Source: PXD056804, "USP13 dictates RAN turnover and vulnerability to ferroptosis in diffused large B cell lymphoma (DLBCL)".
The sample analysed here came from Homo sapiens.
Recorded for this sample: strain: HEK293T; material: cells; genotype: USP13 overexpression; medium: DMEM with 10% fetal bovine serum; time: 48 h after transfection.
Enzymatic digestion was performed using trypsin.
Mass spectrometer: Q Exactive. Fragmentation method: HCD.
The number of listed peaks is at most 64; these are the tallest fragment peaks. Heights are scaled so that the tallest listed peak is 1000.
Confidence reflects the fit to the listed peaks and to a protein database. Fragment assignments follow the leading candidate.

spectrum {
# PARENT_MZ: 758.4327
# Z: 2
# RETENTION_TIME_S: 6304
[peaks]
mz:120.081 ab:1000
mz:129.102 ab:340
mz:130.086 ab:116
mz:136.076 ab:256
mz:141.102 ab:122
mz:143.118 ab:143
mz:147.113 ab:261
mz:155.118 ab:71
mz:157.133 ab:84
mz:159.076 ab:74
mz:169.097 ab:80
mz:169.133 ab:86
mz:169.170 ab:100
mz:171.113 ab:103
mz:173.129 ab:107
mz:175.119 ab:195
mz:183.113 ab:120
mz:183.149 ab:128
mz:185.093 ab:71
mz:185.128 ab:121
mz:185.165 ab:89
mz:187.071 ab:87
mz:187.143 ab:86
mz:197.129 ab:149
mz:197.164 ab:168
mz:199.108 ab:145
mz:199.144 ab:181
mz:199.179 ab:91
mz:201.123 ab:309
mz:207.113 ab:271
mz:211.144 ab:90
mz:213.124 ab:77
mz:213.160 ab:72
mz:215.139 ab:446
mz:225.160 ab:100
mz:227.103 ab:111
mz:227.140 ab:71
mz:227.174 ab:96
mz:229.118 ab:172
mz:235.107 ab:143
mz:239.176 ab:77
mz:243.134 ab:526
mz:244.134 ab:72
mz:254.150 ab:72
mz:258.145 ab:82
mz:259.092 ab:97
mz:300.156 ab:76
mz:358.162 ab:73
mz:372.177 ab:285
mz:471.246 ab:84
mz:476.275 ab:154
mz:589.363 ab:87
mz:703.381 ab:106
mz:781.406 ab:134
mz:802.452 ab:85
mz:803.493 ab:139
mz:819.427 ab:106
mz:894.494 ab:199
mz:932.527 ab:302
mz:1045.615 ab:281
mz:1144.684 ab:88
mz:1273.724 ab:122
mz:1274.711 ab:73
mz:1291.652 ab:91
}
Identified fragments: {"y1-H2O": 129.102, "y1-NH3": 130.086, "y1": 147.113, "a2": 215.139, "b2": 243.134, "y2-H2O": 258.145, "Q(deam)EV internal": 358.162, "b3": 372.177, "b4": 471.246, "y4": 476.275, "y7": 803.493, "y8": 932.527, "y9": 1045.615, "y10": 1144.684, "y11": 1273.724}
Suggested sequence: LQ(deam)EVIETLLSLEK
Match probability: 98%
Runners-up: none
Mods: deamidation on Q2 | Calculated monoisotopic mass: 1514.8443 Da | Precursor mass error: +4.3 ppm | Matched intensity: 33% | Bonds covered: 7 of 12 | Source protein: 26S proteasome non-ATPase regulatory subunit 12 (PSMD12, O00232) | Location: 40-52 | Taxon: Homo sapiens | Neutral mass: 1514.851 Da